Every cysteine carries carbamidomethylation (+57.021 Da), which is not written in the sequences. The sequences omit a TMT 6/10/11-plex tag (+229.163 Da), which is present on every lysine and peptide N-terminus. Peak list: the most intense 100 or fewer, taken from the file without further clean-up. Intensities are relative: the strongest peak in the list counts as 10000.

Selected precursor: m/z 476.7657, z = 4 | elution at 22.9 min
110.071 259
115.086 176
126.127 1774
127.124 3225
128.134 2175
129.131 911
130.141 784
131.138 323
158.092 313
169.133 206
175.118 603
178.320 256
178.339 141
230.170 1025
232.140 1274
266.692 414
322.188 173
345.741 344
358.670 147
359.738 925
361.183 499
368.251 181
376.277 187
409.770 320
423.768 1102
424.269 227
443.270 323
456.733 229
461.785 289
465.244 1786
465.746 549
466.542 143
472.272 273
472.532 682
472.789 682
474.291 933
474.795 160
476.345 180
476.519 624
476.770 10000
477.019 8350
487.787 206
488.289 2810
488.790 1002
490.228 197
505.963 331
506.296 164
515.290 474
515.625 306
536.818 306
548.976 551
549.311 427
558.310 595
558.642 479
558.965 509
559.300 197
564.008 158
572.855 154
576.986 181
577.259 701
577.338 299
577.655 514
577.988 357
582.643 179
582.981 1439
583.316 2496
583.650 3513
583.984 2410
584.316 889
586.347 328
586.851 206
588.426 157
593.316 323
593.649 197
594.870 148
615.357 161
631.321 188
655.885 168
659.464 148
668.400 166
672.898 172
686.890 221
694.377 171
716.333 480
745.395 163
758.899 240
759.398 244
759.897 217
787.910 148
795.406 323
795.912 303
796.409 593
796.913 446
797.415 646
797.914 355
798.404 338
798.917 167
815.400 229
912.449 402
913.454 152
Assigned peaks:
- 126.127: tag reporter
- 127.124: tag reporter
- 128.134: tag reporter
- 129.131: tag reporter
- 130.141: tag reporter
- 131.138: tag reporter
- 158.092: y(1)-NH3
- 175.118: y(1)
- 230.170: intact tag
- 232.140: y(2)
- 358.670: y(6)-NH3++
- 359.738: b(2)++
- 361.183: y(3)
- 423.768: b(3)++
- 424.269: b(3)++ isotope
- 443.270: b(7)+++
- 456.733: y(8)-NH3++
- 465.244: y(8)++
- 465.746: y(8)++ isotope
- 476.770: p++++
- 477.019: p++++ isotope
- 488.289: b(4)++
- 488.790: b(4)++ isotope
- 490.228: y(4)
- 515.290: b(9)+++
- 515.625: b(9)+++ isotope
- 536.818: b(5)++
- 558.310: b(10)+++
- 558.642: b(10)+++ isotope
- 577.259: y(5)
- 577.338: b(6)-H2O++
- 586.347: b(6)++
- 586.851: b(6)++ isotope
- 655.885: b(7)-NH3++
- 716.333: y(6)-NH3
- 815.400: y(7)-NH3
- 912.449: y(8)-NH3
- 913.454: y(8)-NH3 isotope
Peptide: MKQEPVRSEEGR [very strong]
PTMs: only the fixed ones | Molecular formula: C74[13C]8H140N22[15N]2O25S | Error: -0.8 ppm | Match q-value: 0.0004 | Protein match: Rho-related GTP-binding protein RhoC (RHOC, P08134) | Position in protein: 134-145 | Measured neutral mass: 1903.034 Da | Order not fixed by the main ion series: M1-K2

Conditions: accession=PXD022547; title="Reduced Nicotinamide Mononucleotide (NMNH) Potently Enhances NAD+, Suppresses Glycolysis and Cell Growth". The sample was obtained from Homo sapiens. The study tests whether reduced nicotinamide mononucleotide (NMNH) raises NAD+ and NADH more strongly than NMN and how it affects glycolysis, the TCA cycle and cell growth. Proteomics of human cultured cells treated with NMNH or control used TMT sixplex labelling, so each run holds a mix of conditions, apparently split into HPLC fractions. Digestion was done with trypsin. Instrument: Orbitrap Fusion Lumos; fragmentation: HCD.